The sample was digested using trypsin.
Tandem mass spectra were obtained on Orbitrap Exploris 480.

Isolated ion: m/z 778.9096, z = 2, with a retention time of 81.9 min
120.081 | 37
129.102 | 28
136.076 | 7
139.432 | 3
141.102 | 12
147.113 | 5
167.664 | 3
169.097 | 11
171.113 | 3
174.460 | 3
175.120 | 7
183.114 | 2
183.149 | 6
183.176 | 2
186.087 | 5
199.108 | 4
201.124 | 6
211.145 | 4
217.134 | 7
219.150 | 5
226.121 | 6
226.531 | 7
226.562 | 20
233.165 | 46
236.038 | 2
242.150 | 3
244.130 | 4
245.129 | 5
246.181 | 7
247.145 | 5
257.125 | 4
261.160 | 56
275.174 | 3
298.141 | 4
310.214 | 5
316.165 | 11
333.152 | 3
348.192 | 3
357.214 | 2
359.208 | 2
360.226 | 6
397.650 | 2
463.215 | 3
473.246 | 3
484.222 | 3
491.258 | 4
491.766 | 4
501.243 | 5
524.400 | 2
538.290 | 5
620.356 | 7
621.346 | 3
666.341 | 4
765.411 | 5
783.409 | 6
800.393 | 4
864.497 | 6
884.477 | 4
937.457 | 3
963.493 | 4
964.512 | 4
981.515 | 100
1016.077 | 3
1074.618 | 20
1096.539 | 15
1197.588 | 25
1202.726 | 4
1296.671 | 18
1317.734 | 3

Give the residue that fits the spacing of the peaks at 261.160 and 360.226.
Peak-to-peak difference 99.066; matches valine (V), residue mass 99.068.

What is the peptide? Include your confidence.
IFVTDPTYGFLQR
Confidence: 99%

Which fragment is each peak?
981.515 → y8
261.160 → b2
233.165 → a2
120.081 → F immonium
1197.588 → y10
1296.671 → y11
1096.539 → y9
136.076 → Y immonium
620.356 → y5
175.120 → y1
783.409 → y6
360.226 → b3
201.124 → int. VT
219.150 → int. FV-CO
247.145 → int. FV
963.493 → y8-H2O
491.258 → y8²⁺
884.477 → y7
199.108 → int. PT
463.215 → int. FVTD
348.192 → int. FVT
937.457 → b8
242.150 → int. LQ
171.113 → int. PT-CO
183.114 → int. VT-H2O

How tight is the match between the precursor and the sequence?
The m/z calculates to 778.9090, so the error is +0.7 ppm.

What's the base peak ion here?
m/z 981.515: y8, the last 8 residues (PTYGFLQR), charge 1+.

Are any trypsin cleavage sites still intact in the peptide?
Zero.

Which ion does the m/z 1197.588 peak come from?
That's y10 at m/z 1197.588, in other words the last 10 residues (TDPTYGFLQR), charge 1+.